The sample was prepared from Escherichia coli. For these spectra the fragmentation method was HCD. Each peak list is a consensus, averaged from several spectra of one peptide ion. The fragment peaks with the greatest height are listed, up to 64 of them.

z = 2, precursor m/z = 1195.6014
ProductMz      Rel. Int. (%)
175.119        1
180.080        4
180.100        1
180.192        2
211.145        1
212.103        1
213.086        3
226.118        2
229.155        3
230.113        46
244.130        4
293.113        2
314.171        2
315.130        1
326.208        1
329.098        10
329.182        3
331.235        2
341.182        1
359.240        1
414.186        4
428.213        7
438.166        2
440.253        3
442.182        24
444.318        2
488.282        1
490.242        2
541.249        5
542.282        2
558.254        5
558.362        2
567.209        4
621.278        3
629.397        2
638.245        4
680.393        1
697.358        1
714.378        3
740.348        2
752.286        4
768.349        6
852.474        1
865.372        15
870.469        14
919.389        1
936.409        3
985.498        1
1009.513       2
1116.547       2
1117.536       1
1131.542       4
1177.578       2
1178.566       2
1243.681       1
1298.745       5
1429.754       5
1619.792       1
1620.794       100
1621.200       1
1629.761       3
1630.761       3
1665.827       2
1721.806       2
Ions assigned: 1009.513 (y18++), 1117.536 (b10), 985.498 (y9-NH3)
Ranking:
1. MGIAPQQMLFVGDSRNDIQAAK, 60%